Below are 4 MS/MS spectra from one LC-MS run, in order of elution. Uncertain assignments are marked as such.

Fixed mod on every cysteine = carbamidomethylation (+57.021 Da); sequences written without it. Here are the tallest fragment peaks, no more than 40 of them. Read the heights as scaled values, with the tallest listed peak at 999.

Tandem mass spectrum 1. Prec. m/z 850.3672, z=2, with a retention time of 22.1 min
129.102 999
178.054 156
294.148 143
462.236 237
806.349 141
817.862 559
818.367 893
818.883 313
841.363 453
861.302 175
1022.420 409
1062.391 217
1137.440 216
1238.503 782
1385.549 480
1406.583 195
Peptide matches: {"EGKFTDSENVCQ[Deamidated]ER": "60%", "EGKFTDSEN[Deamidated]VCQER": "25%", "another sequence or form": "15%"}
The site of the modification is ambiguous.
Protein match: Afamin (AFM, P43652)
Position in protein: 330-343
Measured neutral mass: 1698.720 Da
Fragment annotation for the leading candidate:
806.349,y6
1022.420,y8
1137.440,y9
1238.503,y10
1385.549,y11
462.236,b4
841.363,precursor-H2O++

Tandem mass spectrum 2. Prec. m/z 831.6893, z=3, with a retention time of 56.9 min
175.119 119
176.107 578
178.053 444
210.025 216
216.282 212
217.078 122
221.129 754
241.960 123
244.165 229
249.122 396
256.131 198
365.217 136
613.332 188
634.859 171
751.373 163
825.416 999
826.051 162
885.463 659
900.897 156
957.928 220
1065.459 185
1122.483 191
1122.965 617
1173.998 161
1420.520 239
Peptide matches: {"FTDSENVCQ[Deamidated]ERDADPDTFFAK": "45%", "FTDSEN[Deamidated]VCQERDADPDTFFAK": "40%", "another sequence or form": "15%"}
The site of the modification is ambiguous.
Protein match: Afamin (AFM, P43652)
Position in protein: 333-353
Measured neutral mass: 2492.046 Da
Fragment annotation for the leading candidate:
365.217,y3
613.332,y5
825.416,y7
1065.459,y18++
1122.965,y19++
249.122,b2
221.129,a2

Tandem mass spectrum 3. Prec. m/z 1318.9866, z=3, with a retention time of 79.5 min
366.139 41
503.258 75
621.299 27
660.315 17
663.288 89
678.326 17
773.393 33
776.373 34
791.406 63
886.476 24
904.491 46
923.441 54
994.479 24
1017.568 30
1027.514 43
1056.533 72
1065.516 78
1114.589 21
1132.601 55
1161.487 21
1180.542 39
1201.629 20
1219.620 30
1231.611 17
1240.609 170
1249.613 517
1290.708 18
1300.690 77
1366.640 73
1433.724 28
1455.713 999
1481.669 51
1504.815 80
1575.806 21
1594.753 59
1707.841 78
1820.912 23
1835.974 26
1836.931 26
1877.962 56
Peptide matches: {"APNTDAARSSAQLSDGNVGSGATGSRPEGLAAVDIGSERGR": "30%", "another sequence or form": "70%"}
Measured neutral mass: 3953.938 Da
Fragment annotation:
1300.690,y13
1836.931,y38++

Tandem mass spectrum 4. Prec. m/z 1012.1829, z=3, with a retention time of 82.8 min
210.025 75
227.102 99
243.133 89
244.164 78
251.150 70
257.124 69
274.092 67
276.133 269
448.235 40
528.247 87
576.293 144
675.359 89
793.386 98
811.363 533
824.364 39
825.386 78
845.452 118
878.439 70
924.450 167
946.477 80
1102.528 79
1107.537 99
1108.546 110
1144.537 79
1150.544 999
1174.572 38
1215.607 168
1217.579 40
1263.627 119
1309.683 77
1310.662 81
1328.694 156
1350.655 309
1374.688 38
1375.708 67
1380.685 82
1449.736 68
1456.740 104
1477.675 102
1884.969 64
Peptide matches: {"FQVDN[Deamidated]NNRLLLQQVSLPELPGEYSMK via the M+1 peak": "45%", "FQVDNNN[Deamidated]RLLLQQ[Deamidated]VSLPELPGEYSMK": "15%", "FQVDN[Deamidated]NNRLLLQQ[Deamidated]VSLPELPGEYSMK": "15%", "FQVDNN[Deamidated]NRLLLQQ[Deamidated]VSLPELPGEYSMK": "10%", "another sequence or form": "15%"}
Protein match: Alpha-2-macroglobulin (A2M, P01023)
Position in protein: 1290-1315
Measured neutral mass: 3033.527 Da (M+1 peak)
Fragment annotation for the leading candidate:
528.247,y4
811.363,y7
924.450,y8
1150.544,y10
1263.627,y11
1350.655,y12
1449.736,y13
276.133,b2
1102.528,b9
1215.607,b10
1328.694,b11
1456.740,b12
227.102,internal PE
243.133,internal EL
257.124,internal QQ

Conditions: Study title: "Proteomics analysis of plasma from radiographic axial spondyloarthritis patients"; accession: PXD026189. The biological source of the sample is Homo sapiens. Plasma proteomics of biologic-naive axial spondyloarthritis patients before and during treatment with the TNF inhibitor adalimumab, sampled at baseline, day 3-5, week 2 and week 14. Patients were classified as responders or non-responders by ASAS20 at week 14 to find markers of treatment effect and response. The sample: material: depleted plasma; time: baseline; treatment: none (pre-treatment); clinical group: axial spondyloarthritis, non-responder. Proteolytic enzyme: trypsin. Analysis was carried out on Q Exactive HF.